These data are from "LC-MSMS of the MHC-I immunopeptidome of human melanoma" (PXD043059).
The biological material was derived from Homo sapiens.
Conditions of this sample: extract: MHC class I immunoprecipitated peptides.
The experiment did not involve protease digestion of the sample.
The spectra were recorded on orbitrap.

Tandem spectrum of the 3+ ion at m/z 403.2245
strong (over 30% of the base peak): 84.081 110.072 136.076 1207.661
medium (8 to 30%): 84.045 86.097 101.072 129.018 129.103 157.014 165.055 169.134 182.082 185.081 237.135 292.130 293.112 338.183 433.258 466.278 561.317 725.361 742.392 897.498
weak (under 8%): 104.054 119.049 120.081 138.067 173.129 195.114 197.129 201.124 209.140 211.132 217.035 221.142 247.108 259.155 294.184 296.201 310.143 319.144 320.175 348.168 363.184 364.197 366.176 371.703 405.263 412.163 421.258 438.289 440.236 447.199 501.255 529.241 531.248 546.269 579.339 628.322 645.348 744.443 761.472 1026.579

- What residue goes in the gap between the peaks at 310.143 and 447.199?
  Taking the difference yields 137.056, in agreement with histidine (H), residue mass 137.059.

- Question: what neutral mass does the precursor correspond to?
  The expression (m/z − 1.00728) × 3 evaluates to 1206.652 Da.

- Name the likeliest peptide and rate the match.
  KTVHPVVHQY
Conf.: high, 99%
Alternatives: n/a

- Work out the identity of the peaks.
  y1 = 182.082 | y2 = 310.143 | y3 = 447.199 | y4 = 546.269 | y5 = 645.348 | y6 = 742.392 | y6(2+) = 371.703 | y7(2+) = 440.236 | b4 = 466.278 | b7 = 761.472 | b9 = 1026.579 | y2-H2O = 292.130 | y2-NH3 = 293.112 | y4-NH3 = 529.241 | y5-NH3 = 628.322 | y6-NH3 = 725.361 | y6-NH3(2+) = 363.184 | b7-NH3 = 744.443 | precursor = 1207.661 | int. PVV = 296.201 | int. TVH-H2O = 320.175 | int. TVH = 338.183 | int. VHPV = 433.258 | int. PVVHQ = 561.317 | Q-NH3 immonium = 84.045 | K-NH3 immonium = 84.081 | Q immonium = 101.072 | H immonium = 110.072 | Y immonium = 136.076

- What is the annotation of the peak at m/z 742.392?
  It is y6 at m/z 742.392: the last 6 residues (PVVHQY), charge 1+.